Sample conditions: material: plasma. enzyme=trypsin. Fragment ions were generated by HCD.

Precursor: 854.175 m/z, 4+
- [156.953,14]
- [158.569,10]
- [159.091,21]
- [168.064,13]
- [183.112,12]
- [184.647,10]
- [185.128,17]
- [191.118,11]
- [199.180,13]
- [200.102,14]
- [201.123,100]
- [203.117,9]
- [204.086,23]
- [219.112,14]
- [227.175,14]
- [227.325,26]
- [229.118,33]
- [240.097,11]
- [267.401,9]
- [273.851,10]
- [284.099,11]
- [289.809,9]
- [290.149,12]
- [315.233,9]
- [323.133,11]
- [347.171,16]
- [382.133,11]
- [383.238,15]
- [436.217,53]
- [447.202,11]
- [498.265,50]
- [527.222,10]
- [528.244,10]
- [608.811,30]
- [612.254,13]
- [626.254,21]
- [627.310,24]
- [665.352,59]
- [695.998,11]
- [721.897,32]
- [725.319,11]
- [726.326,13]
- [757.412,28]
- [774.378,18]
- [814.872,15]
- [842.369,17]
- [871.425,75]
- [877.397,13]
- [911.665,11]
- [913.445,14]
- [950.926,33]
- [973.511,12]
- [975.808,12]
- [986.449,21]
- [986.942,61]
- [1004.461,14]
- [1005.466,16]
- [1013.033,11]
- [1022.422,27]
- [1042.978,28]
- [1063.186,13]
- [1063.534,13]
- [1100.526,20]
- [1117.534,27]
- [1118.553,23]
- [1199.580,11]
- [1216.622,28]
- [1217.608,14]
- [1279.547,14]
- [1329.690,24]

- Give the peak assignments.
  383.238 is y3; 498.265 is y4; 627.310 is y5; 774.378 is y6; 871.425 is y7; 436.217 is y7++; 1022.422 is y8; 877.397 is y14++; 950.926 is y15++; 986.449 is y16++; 1042.978 is y17++; 229.118 is b2; 1004.461 is b9; 1117.534 is b10; 1216.622 is b11; 608.811 is b11++; 1329.690 is b12; 665.352 is b12++; 721.897 is b13++; 757.412 is b14++; 1100.526 is b10-NH3; 1199.580 is b11-NH3; 201.123 is a2; 185.128 is int(AL); 191.118 is int(AF-CO); 199.180 is int(LI-CO); 200.102 is int(AQ); 219.112 is int(AF); 227.175 is int(LI); 290.149 is int(AFA); 347.171 is int(FAQ); 382.133 is int(EDH); 626.254 is int(PFEDH); 725.319 is int(PFEDHV); 1005.466 is b9 isotope

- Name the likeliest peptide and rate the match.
  DLGEENFKALVLIAFAQYLQQC[Trioxidation]PFEDHVK
Confidence: 90%

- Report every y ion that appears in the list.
  y3, y4, y5, y6, y7, y8, y14, y15, y16 and y17.